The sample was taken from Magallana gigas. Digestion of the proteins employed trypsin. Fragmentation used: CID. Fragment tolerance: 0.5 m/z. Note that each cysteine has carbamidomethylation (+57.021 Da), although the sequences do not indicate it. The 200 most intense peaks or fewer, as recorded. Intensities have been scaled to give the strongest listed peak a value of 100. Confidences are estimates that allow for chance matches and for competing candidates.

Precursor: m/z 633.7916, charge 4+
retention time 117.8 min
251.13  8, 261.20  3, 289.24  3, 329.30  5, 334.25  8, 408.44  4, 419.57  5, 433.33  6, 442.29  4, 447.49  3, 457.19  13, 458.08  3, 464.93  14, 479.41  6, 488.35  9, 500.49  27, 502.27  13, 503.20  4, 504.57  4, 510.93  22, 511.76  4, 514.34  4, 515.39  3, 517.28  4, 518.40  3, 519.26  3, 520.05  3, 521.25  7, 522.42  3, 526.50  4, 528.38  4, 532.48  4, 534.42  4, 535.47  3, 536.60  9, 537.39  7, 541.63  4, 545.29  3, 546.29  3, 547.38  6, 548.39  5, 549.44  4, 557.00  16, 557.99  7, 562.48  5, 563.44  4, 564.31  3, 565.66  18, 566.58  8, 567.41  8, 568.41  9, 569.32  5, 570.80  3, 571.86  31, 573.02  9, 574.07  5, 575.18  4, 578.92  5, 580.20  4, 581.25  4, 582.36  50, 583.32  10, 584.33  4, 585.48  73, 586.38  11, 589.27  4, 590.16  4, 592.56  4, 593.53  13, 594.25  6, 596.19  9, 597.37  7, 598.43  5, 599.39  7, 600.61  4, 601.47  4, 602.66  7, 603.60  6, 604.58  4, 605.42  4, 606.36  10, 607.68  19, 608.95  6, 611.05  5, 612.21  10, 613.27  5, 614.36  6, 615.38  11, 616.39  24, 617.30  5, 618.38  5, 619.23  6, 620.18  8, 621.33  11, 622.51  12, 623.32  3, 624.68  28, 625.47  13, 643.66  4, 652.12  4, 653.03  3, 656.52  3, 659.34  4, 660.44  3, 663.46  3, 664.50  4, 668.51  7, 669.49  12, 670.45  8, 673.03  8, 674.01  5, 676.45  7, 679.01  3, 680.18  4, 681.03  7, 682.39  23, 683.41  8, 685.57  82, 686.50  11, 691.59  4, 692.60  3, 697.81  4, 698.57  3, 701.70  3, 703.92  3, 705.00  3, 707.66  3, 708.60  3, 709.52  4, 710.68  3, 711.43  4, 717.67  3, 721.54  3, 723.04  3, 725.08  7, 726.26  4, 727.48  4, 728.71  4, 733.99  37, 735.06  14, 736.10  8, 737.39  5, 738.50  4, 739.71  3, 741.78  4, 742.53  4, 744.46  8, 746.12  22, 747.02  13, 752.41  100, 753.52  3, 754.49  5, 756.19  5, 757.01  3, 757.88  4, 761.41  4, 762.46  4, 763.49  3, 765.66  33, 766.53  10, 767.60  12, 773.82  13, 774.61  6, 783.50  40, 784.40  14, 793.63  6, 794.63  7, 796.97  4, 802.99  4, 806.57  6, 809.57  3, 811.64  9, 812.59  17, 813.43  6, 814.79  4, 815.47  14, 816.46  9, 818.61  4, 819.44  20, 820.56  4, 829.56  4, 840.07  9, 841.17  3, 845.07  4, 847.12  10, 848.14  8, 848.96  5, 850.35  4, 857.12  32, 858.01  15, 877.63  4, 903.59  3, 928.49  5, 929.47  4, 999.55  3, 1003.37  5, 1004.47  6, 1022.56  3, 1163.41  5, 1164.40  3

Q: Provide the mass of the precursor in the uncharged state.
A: 2531.137 Da, where the mass equals 4 times (m/z − 1.00728).

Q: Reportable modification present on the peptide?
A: The answer is no.

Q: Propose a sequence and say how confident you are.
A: DYYHTCYCLSGLAIAQHFAGGK (firm, 99%)

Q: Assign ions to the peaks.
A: 616.39 y6+, 744.46 y7+, 815.47 y8+, 928.49 y9+, 464.93 y9++, 999.55 y10+, 500.49 y10++, 557.00 y11++, 585.48 y12++, 685.57 y14++, 765.66 y15++, 510.93 y15+++, 847.12 y16++, 752.41 y20+++, 1003.37 b7+, 502.27 b7++, 1163.41 b8+, 582.36 b8++, 682.39 b10++, 767.60 b12++, 251.13 a2+, 617.30 y6+ isotope, 816.46 y8+ isotope, 1164.40 b8+ isotope

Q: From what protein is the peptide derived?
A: Protein farnesyltransferase subunit beta (CGI_10005852, K1QG68), residues 383 to 404 (shared; other genes: 1).

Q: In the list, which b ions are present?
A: b7, b8, b10 and b12.